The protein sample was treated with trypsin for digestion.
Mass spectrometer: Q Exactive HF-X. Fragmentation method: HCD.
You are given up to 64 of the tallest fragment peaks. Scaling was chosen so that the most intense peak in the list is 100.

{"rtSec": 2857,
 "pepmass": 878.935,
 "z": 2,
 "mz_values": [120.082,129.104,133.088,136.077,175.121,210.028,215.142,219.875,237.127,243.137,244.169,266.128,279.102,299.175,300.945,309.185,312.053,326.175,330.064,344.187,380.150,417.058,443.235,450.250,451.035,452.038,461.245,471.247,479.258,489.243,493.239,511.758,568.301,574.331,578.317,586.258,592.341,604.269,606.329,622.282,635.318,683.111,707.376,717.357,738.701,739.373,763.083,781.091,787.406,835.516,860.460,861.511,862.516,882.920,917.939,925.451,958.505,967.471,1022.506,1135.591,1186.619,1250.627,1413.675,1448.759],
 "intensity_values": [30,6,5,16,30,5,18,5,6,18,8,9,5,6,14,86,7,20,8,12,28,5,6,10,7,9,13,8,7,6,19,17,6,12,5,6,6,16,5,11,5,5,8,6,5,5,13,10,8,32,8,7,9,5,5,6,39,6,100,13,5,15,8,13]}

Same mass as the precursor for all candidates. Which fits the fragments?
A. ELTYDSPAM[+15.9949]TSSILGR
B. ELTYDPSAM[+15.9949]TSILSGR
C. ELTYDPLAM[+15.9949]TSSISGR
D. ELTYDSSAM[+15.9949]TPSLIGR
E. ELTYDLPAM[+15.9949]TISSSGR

Choice E, ELTYDLPAM[+15.9949]TISSSGR. Counting the matched b and y ions gives 8 for A, 8 for B, 11 for C, 8 for D and 14 for E.

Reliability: almost certain, 99%
Peak identities:
136.077 imm(Y)
175.121 y1
215.142 a2
243.137 b2
279.102 int YD
326.175 b3-H2O
344.187 b3
380.150 int TYD
489.243 b4-H2O
493.239 y5
511.758 y10²⁺
568.301 y11²⁺
604.269 b5-H2O
606.329 y6
622.282 b5
707.376 y7
717.357 b6-H2O
925.451 y9
958.505 y10-CH4SO
1022.506 y10
1135.591 y11
1186.619 y12-CH4SO
1250.627 y12
1413.675 y13